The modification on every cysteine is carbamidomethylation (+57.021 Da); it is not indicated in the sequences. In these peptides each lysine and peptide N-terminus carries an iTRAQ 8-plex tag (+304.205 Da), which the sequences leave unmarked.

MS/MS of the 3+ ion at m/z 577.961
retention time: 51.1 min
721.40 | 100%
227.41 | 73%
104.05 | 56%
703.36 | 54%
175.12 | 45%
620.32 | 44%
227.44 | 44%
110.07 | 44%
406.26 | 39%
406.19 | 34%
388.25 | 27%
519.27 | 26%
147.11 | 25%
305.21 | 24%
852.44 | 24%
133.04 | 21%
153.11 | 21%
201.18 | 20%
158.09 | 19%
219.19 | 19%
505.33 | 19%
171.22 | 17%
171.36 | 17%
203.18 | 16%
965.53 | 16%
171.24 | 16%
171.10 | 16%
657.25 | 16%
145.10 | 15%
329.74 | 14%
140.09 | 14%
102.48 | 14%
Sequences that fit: {"TVTDMLM[Oxidation]TICAR": "99%"}
Modifications: oxidation on M7
Chemical formula: C64[13C]7H126N19[15N]O23S3
Monoisotopic mass: 1730.8672 Da
Intensity explained: 49%
Bond coverage: 9 of 11
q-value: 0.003
Precursor neutral mass: 1730.861 Da
Order not shown by the fragments: T3-D4, C10-A11
Fragment assignments: 104.05 immonium M, 133.04 immonium C(cam), 158.09 y1-NH3, 175.12 y1, 305.21 tag ion, 406.19 y3, 406.26 b1, 505.33 b2, 519.27 y4, 620.32 y5, 721.40 b4, 852.44 b5, 965.53 b6

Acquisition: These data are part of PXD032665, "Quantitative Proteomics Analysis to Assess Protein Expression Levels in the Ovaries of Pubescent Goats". This one is from Capra hircus. Recorded for this sample: strain: Anhui white goat; material: ovary; itraq mix: prepubertal and pubertal ovaries. Enzymatic digestion was performed using trypsin. The instrument in this experiment was Q Exactive HF.